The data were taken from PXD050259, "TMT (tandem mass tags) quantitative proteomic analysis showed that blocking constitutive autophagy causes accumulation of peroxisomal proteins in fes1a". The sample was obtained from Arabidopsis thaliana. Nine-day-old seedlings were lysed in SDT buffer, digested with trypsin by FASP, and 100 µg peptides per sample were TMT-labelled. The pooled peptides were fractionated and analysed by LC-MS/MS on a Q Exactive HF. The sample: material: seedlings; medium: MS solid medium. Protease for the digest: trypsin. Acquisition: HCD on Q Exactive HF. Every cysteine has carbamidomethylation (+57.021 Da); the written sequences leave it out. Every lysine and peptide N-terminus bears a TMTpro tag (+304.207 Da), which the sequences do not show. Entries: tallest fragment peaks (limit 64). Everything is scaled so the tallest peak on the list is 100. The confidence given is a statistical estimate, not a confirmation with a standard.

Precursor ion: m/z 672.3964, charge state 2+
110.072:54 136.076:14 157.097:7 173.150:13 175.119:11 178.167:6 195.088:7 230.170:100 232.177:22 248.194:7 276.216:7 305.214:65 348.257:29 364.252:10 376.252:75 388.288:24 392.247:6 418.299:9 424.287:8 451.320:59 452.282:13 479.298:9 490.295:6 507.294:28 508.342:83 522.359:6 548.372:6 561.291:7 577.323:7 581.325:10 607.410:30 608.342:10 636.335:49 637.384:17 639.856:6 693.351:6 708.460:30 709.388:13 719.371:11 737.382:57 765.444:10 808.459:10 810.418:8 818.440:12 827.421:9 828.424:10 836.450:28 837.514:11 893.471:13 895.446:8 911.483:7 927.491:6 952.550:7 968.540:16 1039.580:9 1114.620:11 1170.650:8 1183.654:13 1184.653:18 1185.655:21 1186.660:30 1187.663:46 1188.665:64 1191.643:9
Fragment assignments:
451.32 → y1
508.34 → y2
607.41 → y3
708.46 → y4
968.54 → y6
376.25 → b1
507.29 → b2
636.34 → b3
737.38 → b4
836.45 → b5
893.47 → b6
719.37 → b4-H2O
818.44 → b5-H2O
348.26 → a1
479.30 → a2
608.34 → a3
709.39 → a4
808.46 → a5
157.10 → internal VG
305.21 → intact tag
Match: AMETVGK (0.99)
Formula: C46[13C]14H104N10[15N]4O17S
Monoisotopic mass: 1342.7776 Da
Bond coverage: 6 of 6
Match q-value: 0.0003
Precursor neutral mass: 1342.778 Da